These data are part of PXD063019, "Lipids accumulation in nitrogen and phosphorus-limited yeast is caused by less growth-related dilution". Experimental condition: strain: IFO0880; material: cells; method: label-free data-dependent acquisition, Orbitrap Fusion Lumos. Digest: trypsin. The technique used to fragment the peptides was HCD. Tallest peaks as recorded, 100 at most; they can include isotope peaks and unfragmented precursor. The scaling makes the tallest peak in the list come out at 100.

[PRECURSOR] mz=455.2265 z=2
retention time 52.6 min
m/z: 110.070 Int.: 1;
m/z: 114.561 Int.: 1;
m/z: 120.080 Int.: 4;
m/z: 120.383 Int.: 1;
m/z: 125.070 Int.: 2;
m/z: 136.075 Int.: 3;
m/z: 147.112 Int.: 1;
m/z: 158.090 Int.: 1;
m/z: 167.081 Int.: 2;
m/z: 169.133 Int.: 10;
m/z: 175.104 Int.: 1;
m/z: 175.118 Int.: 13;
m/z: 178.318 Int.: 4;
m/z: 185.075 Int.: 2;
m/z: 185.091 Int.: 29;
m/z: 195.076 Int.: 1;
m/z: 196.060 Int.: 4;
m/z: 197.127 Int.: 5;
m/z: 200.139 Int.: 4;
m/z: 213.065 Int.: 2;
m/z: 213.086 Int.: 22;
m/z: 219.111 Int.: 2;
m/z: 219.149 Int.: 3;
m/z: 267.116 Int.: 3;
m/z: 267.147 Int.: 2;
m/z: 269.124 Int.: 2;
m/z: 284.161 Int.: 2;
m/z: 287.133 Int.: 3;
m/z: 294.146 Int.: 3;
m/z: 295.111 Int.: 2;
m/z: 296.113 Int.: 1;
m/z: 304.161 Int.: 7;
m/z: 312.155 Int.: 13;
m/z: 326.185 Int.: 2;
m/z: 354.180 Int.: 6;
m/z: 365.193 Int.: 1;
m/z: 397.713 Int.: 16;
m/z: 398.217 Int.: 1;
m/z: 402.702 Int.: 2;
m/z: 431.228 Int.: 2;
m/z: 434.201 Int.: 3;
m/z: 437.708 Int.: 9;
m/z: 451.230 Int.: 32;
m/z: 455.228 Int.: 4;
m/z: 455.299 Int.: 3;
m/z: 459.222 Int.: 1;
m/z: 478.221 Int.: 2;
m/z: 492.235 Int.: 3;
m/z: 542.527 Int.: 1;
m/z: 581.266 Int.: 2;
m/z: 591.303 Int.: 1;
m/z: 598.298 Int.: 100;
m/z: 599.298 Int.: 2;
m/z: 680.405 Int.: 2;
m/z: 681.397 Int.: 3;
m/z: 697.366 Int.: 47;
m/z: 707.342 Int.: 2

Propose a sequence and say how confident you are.
DPVFFER (almost certain, 99%)

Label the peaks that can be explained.
175.12: y1 +R
304.16: y2 +E
451.23: y3 +F
598.30: y4 +F
697.37: y5 +V
397.71: y6(2+) +P
213.09: b2 +DP
312.16: b3 +V
459.22: b4 +F
158.09: y1-17
287.13: y2-17
434.20: y3-17
581.27: y4-17
195.08: b2-18
294.15: b3-18
185.09: a2
284.16: a3
431.23: a4
455.23: prec(2+)
169.13: int(PV-28)
197.13: int(PV)
120.08: imm(F)
398.22: y6(2+) iso1
599.30: y4 iso1

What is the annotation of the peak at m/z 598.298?
Peak at m/z 598.298, assigned y4: the last 4 residues (FFER), charge 1+.

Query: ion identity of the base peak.
The peak at m/z 598.298 comes from y4, that is, the last 4 residues (FFER), charge 1+.

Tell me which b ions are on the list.
b2, b3 and b4.

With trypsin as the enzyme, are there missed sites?
The peptide contains none.